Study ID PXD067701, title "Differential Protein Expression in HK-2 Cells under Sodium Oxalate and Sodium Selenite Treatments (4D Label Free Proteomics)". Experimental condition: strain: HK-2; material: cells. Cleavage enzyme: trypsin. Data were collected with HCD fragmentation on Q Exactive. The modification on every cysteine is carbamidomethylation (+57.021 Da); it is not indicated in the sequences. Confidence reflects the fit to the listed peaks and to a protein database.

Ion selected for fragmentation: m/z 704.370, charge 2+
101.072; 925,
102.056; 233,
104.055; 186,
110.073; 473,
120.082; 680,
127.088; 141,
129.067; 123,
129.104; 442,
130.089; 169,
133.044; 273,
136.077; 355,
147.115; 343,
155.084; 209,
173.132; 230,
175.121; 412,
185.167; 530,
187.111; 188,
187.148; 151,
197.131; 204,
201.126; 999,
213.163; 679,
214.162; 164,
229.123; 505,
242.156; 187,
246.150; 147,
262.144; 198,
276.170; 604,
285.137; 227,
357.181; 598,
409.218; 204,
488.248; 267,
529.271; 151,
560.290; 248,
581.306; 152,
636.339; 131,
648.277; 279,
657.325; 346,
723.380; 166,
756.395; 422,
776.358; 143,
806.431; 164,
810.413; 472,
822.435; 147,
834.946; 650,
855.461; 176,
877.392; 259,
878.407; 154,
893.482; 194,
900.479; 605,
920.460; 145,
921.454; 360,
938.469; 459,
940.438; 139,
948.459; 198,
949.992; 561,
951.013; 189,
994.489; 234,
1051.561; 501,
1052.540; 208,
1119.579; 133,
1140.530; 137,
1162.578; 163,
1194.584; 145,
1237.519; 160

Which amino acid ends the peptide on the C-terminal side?
Residue: lysine (K).

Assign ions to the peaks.
101.072	Imm-Q
120.082	Imm-F
129.104	y1-H2O
130.089	y1-NH3
147.115	y1
201.126	a2
229.123	b2
262.144	y2
357.181	b3
409.218	y3
581.306	y10-H2O²⁺
636.339	y5
723.380	y6
810.413	y7
920.460	y8-H2O
921.454	y8-NH3
938.469	y8
1051.561	y9
1162.578	y10-NH3

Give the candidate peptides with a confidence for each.
DLQIQSSNLFDK
Match confidence: near certain, 99%

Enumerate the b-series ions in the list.
b2 and b3.